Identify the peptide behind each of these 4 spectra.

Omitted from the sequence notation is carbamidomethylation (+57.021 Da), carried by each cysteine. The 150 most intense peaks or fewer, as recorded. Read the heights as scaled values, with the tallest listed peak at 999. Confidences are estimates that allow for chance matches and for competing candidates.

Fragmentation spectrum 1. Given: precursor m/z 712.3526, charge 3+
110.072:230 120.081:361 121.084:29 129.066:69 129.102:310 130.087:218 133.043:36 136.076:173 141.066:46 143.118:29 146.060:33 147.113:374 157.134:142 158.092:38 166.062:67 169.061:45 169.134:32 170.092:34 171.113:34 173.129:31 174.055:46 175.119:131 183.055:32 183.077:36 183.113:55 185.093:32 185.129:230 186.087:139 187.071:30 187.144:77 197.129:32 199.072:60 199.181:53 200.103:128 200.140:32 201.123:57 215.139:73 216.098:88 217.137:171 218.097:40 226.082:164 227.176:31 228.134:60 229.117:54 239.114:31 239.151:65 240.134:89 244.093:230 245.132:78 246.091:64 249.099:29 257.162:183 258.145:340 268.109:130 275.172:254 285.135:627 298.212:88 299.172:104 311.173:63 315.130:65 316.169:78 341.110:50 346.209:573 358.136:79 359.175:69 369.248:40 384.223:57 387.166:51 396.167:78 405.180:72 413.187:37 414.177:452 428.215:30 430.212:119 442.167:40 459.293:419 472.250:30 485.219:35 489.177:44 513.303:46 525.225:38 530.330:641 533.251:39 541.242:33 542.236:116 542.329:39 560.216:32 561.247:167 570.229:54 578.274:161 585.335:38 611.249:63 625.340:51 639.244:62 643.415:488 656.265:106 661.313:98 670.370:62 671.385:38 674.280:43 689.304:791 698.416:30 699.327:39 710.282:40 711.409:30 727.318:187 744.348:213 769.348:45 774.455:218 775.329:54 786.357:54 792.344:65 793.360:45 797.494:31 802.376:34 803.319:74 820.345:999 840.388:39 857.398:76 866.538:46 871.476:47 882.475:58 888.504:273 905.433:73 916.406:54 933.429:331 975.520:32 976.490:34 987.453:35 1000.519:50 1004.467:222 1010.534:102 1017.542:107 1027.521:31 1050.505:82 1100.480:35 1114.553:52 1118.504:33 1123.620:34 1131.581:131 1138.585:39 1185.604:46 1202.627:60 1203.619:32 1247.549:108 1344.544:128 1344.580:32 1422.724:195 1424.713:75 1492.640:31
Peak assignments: 147.11 (y1), 275.17 (y2), 346.21 (y3), 459.29 (y4), 530.33 (y5), 643.42 (y6), 774.46 (y7), 888.50 (y8), 1017.54 (y9), 1131.58 (y10), 1202.63 (y11), 285.14 (b2), 414.18 (b3), 561.25 (b4), 689.30 (b5), 820.35 (b6), 933.43 (b7), 1004.47 (b8), 1118.50 (b9), 1247.55 (b10), 1492.64 (b12), 129.10 (y1-H2O), 130.09 (y1-NH3), 257.16 (y2-H2O), 258.15 (y2-NH3), 513.30 (y5-NH3), 871.48 (y8-NH3), 1000.52 (y9-NH3), 1114.55 (y10-NH3), 1185.60 (y11-NH3), 396.17 (b3-H2O), 803.32 (b6-NH3), 916.41 (b7-NH3), 1344.58 (b11-NH3), 533.25 (a4), 661.31 (a5), 792.34 (a6), 905.43 (a7), 157.13 (int. LA-CO), 158.09 (int. AN-CO), 185.13 (int. LA), 186.09 (int. AN), 200.10 (int. AQ), 216.10 (int. NE-CO), 217.14 (int. ML-CO), 218.10 (int. NM-CO), 226.08 (int. NE-H2O), 244.09 (int. NE), 245.13 (int. ML), 246.09 (int. NM), 298.21 (int. LAL), 299.17 (int. LAN), 315.13 (int. ANE), 316.17 (int. MLA), 358.14 (int. NEN), 359.18 (int. NML), 369.25 (int. LALA), 384.22 (int. ALAQ), 387.17 (int. EFQ-H2O), 405.18 (int. EFQ), 428.22 (int. LANE), 430.21 (int. MLAN), 489.18 (int. NENM), 542.24 (int. HEFQ), 110.07 (imm H), 120.08 (imm F), 121.08 (imm F 13C), 793.36 (a6 13C), 1203.62 (y11 13C)
Proposed sequence: FHEFQMLANENMLALAQK
Match confidence: 0.99
Alternative assignments: n/a
Monoisotopic mass: 2134.0340 Da
Share of listed intensity explained: 72%
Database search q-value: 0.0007
Measured neutral mass: 2134.036 Da

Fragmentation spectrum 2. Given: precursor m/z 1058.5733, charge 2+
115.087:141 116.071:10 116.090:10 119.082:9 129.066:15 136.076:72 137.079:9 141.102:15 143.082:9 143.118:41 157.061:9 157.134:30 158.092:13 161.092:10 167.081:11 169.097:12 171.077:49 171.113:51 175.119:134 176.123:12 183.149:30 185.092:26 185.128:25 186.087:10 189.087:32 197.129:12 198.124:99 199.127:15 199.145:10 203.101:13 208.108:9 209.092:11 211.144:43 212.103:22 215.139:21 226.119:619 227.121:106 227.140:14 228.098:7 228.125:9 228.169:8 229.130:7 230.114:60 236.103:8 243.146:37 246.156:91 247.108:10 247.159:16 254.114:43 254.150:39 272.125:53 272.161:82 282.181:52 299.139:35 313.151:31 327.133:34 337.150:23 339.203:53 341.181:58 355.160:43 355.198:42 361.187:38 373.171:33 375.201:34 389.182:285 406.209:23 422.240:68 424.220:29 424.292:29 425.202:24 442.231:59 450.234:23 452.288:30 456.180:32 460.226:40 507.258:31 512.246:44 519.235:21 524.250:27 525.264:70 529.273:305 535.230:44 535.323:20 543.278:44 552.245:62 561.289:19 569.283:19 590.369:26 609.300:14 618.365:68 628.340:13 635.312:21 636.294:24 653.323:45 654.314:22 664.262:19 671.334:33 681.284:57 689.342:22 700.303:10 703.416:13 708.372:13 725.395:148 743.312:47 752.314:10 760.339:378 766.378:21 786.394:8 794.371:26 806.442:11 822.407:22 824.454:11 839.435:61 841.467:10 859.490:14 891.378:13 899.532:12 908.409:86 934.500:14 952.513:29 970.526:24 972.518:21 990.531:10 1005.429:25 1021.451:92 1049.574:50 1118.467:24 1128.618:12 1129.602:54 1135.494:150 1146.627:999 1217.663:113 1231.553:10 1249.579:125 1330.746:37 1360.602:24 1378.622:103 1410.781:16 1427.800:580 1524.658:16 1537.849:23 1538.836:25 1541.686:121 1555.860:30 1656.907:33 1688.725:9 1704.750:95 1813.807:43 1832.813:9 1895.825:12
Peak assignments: 175.12 (y1), 529.27 (y4), 628.34 (y5), 725.40 (y6), 839.44 (y7), 952.51 (y8), 1049.57 (y9), 1146.63 (y10), 1217.66 (y11), 1330.75 (y12), 1427.80 (y13), 1555.86 (y14), 1656.91 (y15), 171.11 (b2), 272.16 (b3), 561.29 (b6), 689.34 (b7), 786.39 (b8), 970.53 (b10), 158.09 (y1-NH3), 512.25 (y4-NH3), 708.37 (y6-NH3), 822.41 (y7-NH3), 1128.62 (y10-H2O), 1129.60 (y10-NH3), 1410.78 (y13-NH3), 1537.85 (y14-H2O), 1538.84 (y14-NH3), 254.15 (b3-H2O), 341.18 (b4-H2O), 442.23 (b5-H2O), 543.28 (b6-H2O), 671.33 (b7-H2O), 143.12 (a2), 141.10 (int. AP-CO), 157.13 (int. LA-CO), 161.09 (int. TS-CO), 169.10 (int. AP), 171.08 (int. TS-H2O), 183.15 (int. PL-CO), 185.09 (int. TT-H2O), 185.13 (int. LA), 189.09 (int. TS), 197.13 (int. PV), 198.12 (int. QP-CO), 203.10 (int. TT), 211.14 (int. PL), 212.10 (int. NP), 215.14 (int. IT), 226.12 (int. QP), 230.11 (int. TQ), 282.18 (int. PLA), 337.15 (int. PQE-H2O), 339.20 (int. QPL), 355.16 (int. PQE), 422.24 (int. PPLN), 618.37 (int. PPLNPV), 176.12 (y1 13C), 199.13 (int. QP-CO 13C), 227.12 (int. QP 13C), 228.13 (int. QP 13C2)
Proposed sequence: GITSTTQPLAPPLNPVPQER
Match confidence: 0.99
Alternative assignments: n/a
Monoisotopic mass: 2115.1324 Da
Share of listed intensity explained: 58%
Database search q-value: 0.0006
Measured neutral mass: 2115.132 Da

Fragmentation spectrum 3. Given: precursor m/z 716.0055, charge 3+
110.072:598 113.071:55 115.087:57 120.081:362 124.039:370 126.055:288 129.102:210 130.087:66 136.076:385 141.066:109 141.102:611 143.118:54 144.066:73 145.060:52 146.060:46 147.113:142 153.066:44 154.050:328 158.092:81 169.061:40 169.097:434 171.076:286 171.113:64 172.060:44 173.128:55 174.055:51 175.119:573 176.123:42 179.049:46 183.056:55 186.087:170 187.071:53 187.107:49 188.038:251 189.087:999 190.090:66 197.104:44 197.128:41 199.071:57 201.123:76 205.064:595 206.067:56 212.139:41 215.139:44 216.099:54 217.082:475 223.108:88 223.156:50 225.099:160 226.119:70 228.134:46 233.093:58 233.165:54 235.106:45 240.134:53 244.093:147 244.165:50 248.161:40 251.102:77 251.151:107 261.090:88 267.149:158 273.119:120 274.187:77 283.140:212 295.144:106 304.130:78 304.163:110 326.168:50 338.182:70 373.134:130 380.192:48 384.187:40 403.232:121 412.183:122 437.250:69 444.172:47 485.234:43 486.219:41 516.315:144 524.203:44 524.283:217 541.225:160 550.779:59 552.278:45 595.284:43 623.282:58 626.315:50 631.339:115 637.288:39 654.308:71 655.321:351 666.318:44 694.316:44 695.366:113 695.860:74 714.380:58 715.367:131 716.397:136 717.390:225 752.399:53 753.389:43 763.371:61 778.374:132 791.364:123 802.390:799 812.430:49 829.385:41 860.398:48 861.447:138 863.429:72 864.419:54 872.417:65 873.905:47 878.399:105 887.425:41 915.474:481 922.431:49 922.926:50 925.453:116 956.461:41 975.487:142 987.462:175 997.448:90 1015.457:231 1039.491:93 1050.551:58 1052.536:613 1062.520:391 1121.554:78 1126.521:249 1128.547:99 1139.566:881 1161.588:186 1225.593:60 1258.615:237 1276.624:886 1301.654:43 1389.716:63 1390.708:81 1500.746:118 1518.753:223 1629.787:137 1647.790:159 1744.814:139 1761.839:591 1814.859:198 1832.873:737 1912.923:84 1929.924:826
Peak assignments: 175.12 (y1), 274.19 (y2), 437.25 (y3), 524.28 (y4), 655.32 (y5), 802.39 (y6), 915.47 (y7), 1052.54 (y8), 1139.57 (y9), 1276.62 (y10), 1389.72 (y11), 1518.75 (y12), 1647.79 (y13), 1761.84 (y14), 1832.87 (y15), 1929.92 (y16), 217.08 (b2), 158.09 (y1-NH3), 1121.55 (y9-H2O), 1258.62 (y10-H2O), 1500.75 (y12-H2O), 1629.79 (y13-H2O), 1744.81 (y14-NH3), 872.42 (y14-H2O^2), 1814.86 (y15-H2O), 956.46 (y16-H2O^2), 199.07 (b2-H2O), 189.09 (a2), 141.10 (int. PA-CO), 169.10 (int. PA), 186.09 (int. AN), 197.10 (int. HS-CO), 216.10 (int. NE-CO), 223.11 (int. SY-CO), 223.16 (int. LH-CO), 225.10 (int. HS), 233.09 (int. SY-H2O), 244.09 (int. NE), 251.10 (int. SY), 251.15 (int. LH), 283.14 (int. PAN), 338.18 (int. LHS), 373.13 (int. NEE), 380.19 (int. ELH), 412.18 (int. EPAN), 444.17 (int. ANEE), 486.22 (int. NEEL), 541.23 (int. PANEE), 654.31 (int. PANEEL), 110.07 (imm H), 120.08 (imm F), 136.08 (imm Y), 176.12 (y1 13C), 190.09 (a2 13C), 1390.71 (y11 13C)
Proposed sequence: SEPANEELHSHLFMSYVR
Match confidence: 0.99
Alternative assignments: n/a
Monoisotopic mass: 2144.9949 Da
Share of listed intensity explained: 60%
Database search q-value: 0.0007
Measured neutral mass: 2144.995 Da

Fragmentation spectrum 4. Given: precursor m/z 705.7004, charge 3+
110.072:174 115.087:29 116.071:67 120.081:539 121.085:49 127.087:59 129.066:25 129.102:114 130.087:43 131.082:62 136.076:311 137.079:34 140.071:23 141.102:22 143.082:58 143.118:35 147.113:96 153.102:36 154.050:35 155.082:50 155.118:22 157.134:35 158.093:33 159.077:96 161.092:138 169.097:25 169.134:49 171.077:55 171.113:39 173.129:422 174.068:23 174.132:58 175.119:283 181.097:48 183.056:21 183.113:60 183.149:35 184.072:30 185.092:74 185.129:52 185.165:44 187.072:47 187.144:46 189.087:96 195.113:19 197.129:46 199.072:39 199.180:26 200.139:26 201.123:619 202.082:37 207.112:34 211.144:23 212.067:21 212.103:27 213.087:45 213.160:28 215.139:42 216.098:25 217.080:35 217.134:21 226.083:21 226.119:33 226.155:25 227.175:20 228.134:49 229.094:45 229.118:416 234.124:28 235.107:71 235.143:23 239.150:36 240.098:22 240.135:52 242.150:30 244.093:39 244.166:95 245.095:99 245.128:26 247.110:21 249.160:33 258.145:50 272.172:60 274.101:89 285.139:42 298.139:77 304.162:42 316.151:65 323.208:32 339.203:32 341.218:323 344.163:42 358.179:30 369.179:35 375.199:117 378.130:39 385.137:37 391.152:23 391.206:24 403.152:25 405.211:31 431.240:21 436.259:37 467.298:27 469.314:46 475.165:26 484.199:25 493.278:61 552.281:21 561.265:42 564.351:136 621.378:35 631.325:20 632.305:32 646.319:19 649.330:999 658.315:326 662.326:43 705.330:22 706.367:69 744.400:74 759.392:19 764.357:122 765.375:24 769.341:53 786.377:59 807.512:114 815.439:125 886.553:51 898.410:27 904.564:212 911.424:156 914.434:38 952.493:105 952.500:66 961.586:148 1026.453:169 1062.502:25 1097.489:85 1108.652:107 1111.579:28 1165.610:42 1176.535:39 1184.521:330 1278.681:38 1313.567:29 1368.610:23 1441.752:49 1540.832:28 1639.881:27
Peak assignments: 147.11 (y1), 244.17 (y2), 341.22 (y3), 171.11 (y3^2), 469.31 (y4), 807.51 (y7), 904.56 (y8), 961.59 (y9), 1108.65 (y10), 189.09 (b2), 129.10 (y1-H2O), 130.09 (y1-NH3), 226.16 (y2-H2O), 323.21 (y3-H2O), 171.08 (b2-H2O), 161.09 (a2), 120.08 (imm F), 121.09 (imm F 13C)
Proposed sequence: TSNNSFENLFGPPIQKPPK
Match confidence: 0.99
Alternative assignments: n/a
Monoisotopic mass: 2114.0797 Da
Share of listed intensity explained: 20%
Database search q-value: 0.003
Measured neutral mass: 2114.079 Da

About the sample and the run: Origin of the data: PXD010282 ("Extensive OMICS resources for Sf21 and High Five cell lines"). Species in the dataset: Spodoptera frugiperda and Trichoplusia ni. The proteins underwent trypsin digestion. Fragments with a clear isotope pattern were recalculated as singly charged ions.